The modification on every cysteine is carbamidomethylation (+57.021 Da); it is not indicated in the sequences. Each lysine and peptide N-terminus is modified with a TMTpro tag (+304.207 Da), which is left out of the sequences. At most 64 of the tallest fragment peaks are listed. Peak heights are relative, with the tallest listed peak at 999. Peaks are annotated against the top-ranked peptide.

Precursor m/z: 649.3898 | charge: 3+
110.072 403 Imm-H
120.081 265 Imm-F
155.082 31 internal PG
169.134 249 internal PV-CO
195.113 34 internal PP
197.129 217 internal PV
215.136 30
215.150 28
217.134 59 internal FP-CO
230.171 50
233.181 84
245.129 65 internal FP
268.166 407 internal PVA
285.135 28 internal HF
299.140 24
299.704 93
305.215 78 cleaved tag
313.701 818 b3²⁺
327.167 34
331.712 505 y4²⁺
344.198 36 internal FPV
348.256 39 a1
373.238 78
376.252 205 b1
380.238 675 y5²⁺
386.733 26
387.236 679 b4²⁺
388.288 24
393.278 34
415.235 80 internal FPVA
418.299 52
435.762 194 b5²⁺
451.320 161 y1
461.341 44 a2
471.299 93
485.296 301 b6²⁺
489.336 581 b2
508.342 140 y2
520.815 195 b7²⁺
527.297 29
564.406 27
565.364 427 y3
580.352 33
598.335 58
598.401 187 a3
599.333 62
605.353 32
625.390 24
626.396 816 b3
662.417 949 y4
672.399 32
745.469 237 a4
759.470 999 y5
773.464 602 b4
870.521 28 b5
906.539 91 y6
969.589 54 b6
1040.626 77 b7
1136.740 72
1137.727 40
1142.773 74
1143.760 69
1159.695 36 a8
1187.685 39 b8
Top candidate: ALHFPVAFPPGGK
Confidence: confident, 99%
Other contenders: -
Mods: only the fixed ones; Calculated monoisotopic mass: 1945.1435 Da; Precursor error: +2.1 ppm; Matched intensity: 90%; Bonds covered: 12 of 12; Source protein: PAX-interacting protein 1 (PAXIP1, Q6ZW49); Position in protein: 692-704; Neutral mass: 1945.148 Da; Order not shown by the fragments: none

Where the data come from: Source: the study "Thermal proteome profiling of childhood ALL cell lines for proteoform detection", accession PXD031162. Source species: Homo sapiens. Conditions of this sample: material: cells; health: childhood B cell precursor acute lymphoblastic leukemia; extract: soluble protein after heat treatment; fraction: 57. For digestion, trypsin was used. Instrument used: Q Exactive HF. Fragmentation used: HCD.